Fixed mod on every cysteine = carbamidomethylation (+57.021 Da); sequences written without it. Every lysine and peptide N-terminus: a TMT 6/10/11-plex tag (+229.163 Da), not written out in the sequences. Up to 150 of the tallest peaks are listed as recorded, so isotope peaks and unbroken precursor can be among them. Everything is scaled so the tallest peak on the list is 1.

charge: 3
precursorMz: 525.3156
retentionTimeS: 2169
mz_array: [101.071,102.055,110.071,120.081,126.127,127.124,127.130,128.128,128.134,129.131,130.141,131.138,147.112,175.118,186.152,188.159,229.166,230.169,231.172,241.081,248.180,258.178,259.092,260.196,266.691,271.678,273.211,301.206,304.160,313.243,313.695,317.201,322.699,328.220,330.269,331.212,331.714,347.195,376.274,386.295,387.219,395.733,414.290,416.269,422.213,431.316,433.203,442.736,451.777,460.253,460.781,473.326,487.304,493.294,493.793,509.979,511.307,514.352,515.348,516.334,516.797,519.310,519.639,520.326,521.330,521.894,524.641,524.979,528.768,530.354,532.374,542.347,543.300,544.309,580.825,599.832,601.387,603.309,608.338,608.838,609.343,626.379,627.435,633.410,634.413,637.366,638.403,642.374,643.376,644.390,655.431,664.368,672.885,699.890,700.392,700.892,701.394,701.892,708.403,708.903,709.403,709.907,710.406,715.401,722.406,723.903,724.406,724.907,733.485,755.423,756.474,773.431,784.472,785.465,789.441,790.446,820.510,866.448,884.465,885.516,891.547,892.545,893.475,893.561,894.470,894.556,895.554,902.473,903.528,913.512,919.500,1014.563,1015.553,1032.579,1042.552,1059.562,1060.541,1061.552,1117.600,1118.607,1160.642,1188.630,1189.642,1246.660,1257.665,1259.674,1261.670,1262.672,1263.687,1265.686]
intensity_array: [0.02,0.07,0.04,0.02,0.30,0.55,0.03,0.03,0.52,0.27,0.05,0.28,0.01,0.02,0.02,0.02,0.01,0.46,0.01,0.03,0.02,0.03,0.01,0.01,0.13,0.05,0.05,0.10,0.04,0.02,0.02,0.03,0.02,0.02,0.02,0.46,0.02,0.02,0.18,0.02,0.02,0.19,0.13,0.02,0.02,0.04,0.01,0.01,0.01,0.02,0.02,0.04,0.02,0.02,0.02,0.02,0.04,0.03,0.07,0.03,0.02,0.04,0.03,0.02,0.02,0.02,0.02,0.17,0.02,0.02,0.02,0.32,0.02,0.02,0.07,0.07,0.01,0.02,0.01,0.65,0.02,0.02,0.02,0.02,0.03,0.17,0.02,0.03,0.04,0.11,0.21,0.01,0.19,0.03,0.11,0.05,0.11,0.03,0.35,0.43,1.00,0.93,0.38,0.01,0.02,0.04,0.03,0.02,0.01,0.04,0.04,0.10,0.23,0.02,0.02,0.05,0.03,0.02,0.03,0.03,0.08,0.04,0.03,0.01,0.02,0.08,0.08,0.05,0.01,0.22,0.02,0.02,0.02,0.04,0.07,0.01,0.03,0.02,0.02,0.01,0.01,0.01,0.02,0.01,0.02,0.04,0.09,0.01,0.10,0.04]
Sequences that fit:
1) ALQLEEERK - very high
PTMs: only the fixed ones
Molecular formula: C63[13C]8H122N16[15N]2O21
Share of listed intensity explained: 47%
Bond coverage: 8 of 8
Protein: FERM domain-containing protein (EZR, A0ABI7YAY9)
Residues: 372-380
Taxon: Felis catus
Precursor neutral mass: 1572.925 Da
Order not fixed by the main ion series: none
Marked peaks: 101.071 = Imm-Q, 102.055 = Imm-E, 126.127 = tag reporter, 127.124 = tag reporter, 127.130 = tag reporter, 128.128 = tag reporter, 128.134 = tag reporter, 129.131 = tag reporter, 130.141 = tag reporter, 131.138 = tag reporter, 230.169 = cleaved tag, 231.172 = cleaved tag 13C, 258.178 = y2-NH3(2+), 266.691 = y2(2+), 273.211 = a1, 301.206 = b1, 322.699 = y3-NH3(2+), 331.212 = y3(2+), 331.714 = y3(2+) 13C, 376.274 = y1, 386.295 = a2, 387.219 = y4-NH3(2+), 395.733 = y4(2+), 414.290 = b2, 460.253 = y5(2+), 514.352 = a3, 515.348 = y2-NH3, 516.797 = y6(2+), 519.310 = p-H2O(3+), 532.374 = y2, 542.347 = b3, 580.825 = y7(2+), 599.832 = b8(2+), 627.435 = a4, 637.366 = y8(2+), 638.403 = b4-NH3, 644.390 = y3-NH3, 655.431 = b4, 756.474 = a5, 773.431 = y4-NH3, 784.472 = b5, 885.516 = a6, 902.473 = y5-NH3, 913.512 = b6, 919.500 = y5, 1014.563 = a7, 1015.553 = y6-NH3, 1032.579 = y6, 1042.552 = b7, 1160.642 = y7

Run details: Sample source (organism): Felis catus. Sample conditions: material: kidney cortex. The proteins underwent trypsin digestion. For these measurements the instrument was Orbitrap Fusion Lumos.